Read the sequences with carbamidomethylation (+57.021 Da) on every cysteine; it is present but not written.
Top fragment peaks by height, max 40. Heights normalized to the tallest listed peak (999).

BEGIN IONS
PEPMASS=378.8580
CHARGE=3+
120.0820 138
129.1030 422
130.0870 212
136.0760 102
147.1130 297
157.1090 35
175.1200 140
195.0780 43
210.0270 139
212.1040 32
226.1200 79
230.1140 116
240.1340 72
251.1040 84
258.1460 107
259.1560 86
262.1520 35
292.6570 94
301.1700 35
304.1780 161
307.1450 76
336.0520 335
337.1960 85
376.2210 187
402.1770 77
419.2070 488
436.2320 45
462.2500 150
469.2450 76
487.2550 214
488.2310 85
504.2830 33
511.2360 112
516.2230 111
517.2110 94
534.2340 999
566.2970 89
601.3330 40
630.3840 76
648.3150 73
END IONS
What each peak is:
immonium F 120.08
y1-18 129.10
y1-17 130.09
y1 147.11
internal QT-18 212.10
internal PQ 226.12
internal QT 230.11
y2-17 258.15
y5-17^2+ 292.66
y5^2+ 301.17
b2 304.18
b5-18^2+ 307.15
y3 376.22
b3-17 402.18
b3 419.21
y4-17 487.26
y4 504.28
b4-18 516.22
b4-17 517.21
b4 534.23
y5 601.33
First choice: RFDDPQTQK
Est. probability: 0.99
Modifications: none | Precursor error: +5.0 ppm | Explained intensity: 68% | Backbone bonds with an ion: 6 of 8

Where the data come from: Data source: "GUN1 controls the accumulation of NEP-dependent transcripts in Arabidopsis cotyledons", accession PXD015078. Taxonomy: Arabidopsis thaliana. Sample conditions: strain: Col-0; genotype: wild type; material: seedlings (cotyledons); treatment: lincomycin; time: 6 days after sowing; extract: soluble protein fraction. The protease here was trypsin. Analysis was carried out on Q Exactive.